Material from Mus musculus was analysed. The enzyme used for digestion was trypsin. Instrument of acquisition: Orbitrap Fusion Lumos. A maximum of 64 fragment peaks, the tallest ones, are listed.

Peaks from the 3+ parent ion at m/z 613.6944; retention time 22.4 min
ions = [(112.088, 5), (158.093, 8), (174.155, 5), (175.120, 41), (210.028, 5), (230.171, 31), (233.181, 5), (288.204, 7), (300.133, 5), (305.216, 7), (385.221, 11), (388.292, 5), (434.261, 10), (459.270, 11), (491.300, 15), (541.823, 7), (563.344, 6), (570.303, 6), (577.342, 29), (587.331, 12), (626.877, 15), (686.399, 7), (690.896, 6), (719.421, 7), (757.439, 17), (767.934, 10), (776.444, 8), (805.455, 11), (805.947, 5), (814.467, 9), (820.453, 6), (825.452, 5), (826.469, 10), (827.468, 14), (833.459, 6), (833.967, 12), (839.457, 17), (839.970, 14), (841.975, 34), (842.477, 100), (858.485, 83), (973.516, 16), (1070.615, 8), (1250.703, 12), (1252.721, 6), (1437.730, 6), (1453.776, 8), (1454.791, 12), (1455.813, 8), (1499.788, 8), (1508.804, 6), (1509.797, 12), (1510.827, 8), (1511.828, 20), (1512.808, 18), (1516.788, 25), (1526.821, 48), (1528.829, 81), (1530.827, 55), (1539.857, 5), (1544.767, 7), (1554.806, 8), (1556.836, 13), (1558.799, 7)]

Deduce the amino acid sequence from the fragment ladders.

Precursor neutral mass is 1838.061 Da (m/z 613.6944, charge state 3+).

The y ions, taken from the C-terminus, build up from water plus a proton (19.018):
y1 175.120: +156.102 = R
y2 288.204: +113.084 = L/I
y4 459.270: +171.066 = a gap that fits G + N (order open)
y5 587.331: +128.061 = Q
y6 686.399: +99.068 = V
y7 757.439: +71.040 = A
y8 858.485: +101.046 = T
y9 973.516: +115.031 = D
Subtracting the last y ion from MH+: 865.55 = a gap that fits E + K(+304.21), after taking off the terminal +304.21 (order open)

Result: <865.55>DTAVQ<171.066>LR, incomplete where a mass is shown. L stands for leucine or isoleucine, which have the same mass.

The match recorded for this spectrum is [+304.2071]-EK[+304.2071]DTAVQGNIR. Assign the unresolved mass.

865.55: [+304.2071]-EK[+304.2071], 865.552 by calculation
171.066: GN, 171.064 by calculation
Its calculated mass is 1838.051 Da, and the precursor gives 1838.061.

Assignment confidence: secure
Ion assignments: 175.120 y1; 288.204 y2; 459.270 y4; 587.331 y5; 686.399 y6; 757.439 y7; 858.485 y8; 973.516 y9; 434.261 b1; 491.300 b3^2+; 541.823 b4^2+; 577.342 b5^2+; 626.877 b6^2+; 690.896 b7^2+; 719.421 b8^2+; 776.444 b9^2+; 158.093 y1-NH3; 385.221 y3-NH3; 570.303 y5-NH3; 767.934 b9-NH3^2+; 300.133 int(QGN); 112.088 immonium R-NH3; 305.216 intact tag